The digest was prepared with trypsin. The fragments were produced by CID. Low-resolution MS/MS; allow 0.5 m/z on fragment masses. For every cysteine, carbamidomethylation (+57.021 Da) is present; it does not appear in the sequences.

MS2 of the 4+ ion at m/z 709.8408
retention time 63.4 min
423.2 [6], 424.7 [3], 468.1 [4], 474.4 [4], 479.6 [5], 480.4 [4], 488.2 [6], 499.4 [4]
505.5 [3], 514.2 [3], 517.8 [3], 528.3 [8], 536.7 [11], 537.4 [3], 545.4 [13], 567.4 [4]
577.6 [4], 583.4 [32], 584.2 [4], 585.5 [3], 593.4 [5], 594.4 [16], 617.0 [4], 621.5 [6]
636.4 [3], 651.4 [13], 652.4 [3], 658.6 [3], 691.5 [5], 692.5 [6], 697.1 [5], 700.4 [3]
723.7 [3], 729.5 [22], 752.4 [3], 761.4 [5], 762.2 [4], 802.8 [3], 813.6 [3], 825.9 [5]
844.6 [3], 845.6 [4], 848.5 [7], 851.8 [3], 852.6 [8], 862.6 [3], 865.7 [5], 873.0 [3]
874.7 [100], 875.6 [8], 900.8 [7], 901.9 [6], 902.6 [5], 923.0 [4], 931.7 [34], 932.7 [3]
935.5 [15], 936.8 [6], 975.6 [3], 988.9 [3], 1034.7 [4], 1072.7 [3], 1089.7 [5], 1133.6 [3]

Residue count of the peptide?
The peptide is 25 residues long.

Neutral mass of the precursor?
Applying (m/z − 1.00728) × 4 yields 2835.334 Da.

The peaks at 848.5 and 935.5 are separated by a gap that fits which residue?
A residue mass of 87.0, that of serine (S), matches the observed gap of 87.0.

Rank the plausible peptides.
HFK(+8)DDPNINPEECVVVSPDHGGVTR(+10) [99%]

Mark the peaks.
y5 (499.4), b9^2 (545.4), y16^3 (583.4), y12^2 (617.0), y6 (636.4), b5 (651.4), b5 iso1 (652.4), y20^3 (729.5), y14^2 (761.4), y8 (848.5), b14^2 (852.6), y16^2 (874.7), y17^2 (931.7), y9 (935.5), b8 (975.6), y11 (1133.6)

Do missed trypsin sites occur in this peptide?
Missed sites: 0.

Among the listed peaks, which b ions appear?
b5, b8, b9 and b14.

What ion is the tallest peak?
The ion at m/z 874.7 is y16^2, corresponding to the last 16 residues (PEECVVVSPDHGGVTR), charge 2+.

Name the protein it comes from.
Ribose-phosphate pyrophosphokinase (prs, P65236), residues 161 to 185.